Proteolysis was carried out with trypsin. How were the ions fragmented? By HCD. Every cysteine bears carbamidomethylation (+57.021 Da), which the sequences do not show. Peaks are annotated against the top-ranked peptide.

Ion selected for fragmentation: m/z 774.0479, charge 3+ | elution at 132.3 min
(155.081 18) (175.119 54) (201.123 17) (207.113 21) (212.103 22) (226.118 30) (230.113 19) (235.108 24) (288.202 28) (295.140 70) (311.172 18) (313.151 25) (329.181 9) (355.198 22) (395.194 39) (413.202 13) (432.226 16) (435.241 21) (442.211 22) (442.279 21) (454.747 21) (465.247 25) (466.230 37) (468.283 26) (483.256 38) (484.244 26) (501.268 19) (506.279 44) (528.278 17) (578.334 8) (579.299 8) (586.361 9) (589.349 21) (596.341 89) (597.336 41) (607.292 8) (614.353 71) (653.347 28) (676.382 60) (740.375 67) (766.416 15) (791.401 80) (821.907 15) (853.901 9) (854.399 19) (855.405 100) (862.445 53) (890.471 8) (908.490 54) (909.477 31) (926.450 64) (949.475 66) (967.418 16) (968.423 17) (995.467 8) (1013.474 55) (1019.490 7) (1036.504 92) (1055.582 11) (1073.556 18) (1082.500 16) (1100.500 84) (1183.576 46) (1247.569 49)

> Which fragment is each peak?
m/z 155.08: internal-PG
m/z 175.12: y1
m/z 201.12: internal-TV
m/z 207.11: internal-SF-CO
m/z 212.10: b2-H2O
m/z 226.12: internal-PGA
m/z 230.11: b2
m/z 235.11: internal-SF
m/z 288.20: y2
m/z 311.17: b3-H2O
m/z 313.15: internal-PGAS
m/z 329.18: b3
m/z 413.20: b4-NH3
m/z 435.24: y3
m/z 442.28: y4-CH4SO
m/z 483.26: b5-H2O
m/z 484.24: b5-NH3
m/z 501.27: b5
m/z 506.28: y4
m/z 586.36: a6
m/z 589.35: y5-CH4SO
m/z 596.34: b6-H2O
m/z 607.29: internal-PGASFF
m/z 614.35: b6
m/z 653.35: y5
m/z 676.38: y6-CH4SO
m/z 740.38: y6
m/z 791.40: y7-CH4SO
m/z 853.90: y16^2+
m/z 855.41: y7
m/z 862.45: y8-CH4SO
m/z 908.49: b10-H2O
m/z 909.48: b10-NH3
m/z 926.45: y8
m/z 949.48: y9-CH4SO
m/z 995.47: y9-H2O
m/z 1013.47: y9
m/z 1036.50: y10-CH4SO
m/z 1073.56: b11
m/z 1082.50: y10-H2O
m/z 1100.50: y10
m/z 1183.58: y11-CH4SO
m/z 1247.57: y11

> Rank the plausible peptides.
QTVTALPGASFFSSADSFAM[Oxidation]IR
How sure: 99%

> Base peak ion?
m/z 855.405 is identified as y7, representing the last 7 residues (DSFAMIR), charge 1+.